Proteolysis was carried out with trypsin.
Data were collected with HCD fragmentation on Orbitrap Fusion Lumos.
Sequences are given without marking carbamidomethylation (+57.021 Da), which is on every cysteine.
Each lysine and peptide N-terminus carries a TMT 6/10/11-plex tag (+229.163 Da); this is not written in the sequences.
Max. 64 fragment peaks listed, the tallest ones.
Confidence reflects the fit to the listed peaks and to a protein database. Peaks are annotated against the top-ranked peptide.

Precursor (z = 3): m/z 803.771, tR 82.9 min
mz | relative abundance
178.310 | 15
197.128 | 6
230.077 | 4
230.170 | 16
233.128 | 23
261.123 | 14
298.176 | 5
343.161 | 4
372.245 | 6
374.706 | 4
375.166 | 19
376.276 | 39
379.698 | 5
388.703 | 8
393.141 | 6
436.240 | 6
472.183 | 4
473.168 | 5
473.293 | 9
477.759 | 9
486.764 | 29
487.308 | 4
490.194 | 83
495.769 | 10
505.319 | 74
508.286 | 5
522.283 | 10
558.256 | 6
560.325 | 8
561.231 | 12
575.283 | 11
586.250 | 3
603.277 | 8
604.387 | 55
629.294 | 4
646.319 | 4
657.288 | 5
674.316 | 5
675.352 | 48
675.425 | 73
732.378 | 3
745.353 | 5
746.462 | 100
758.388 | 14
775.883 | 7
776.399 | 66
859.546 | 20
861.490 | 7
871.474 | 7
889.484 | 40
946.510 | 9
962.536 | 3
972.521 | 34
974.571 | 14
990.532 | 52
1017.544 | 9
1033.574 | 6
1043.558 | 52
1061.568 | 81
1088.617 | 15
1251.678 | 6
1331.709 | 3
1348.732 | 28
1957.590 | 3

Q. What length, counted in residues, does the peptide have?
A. A total of 19 residues.

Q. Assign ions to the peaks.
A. 376.276: y1 +K, 505.319: y2 +E, 604.387: y3 +V, 675.425: y4 +A, 746.462: y5 +A, 859.546: y6 +I, 974.571: y7 +D, 1088.617: y8 +N, 1251.678: y9 +Y, 1348.732: y10 +P, 372.245: b2 +AA, 473.293: b3 +T, 560.325: b4 +S, 675.352: b5 +D, 776.399: b6 +T, 889.484: b7 +L, 990.532: b8 +T, 1061.568: b9 +A, 487.308: y2-H2O, 1331.709: y10-NH3, 758.388: b6-H2O, 871.474: b7-H2O, 972.521: b8-H2O, 1043.558: b9-H2O, 861.490: a7, 962.536: a8, 1033.574: a9, 230.077: ND internal, 233.128: PY-CO internal, 261.123: PY internal, 343.161: NDI internal, 375.166: PYN internal, 393.141: YND internal, 490.194: PYND internal, 603.277: PYNDI internal, 674.316: PYNDIA internal, 230.170: cleaved tag

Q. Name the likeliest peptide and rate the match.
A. AATSDTLTAPYNDIAAVEK
Confidence in the match: 0.99

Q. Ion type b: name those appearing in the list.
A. b2, b3, b4, b5, b6, b7, b8 and b9.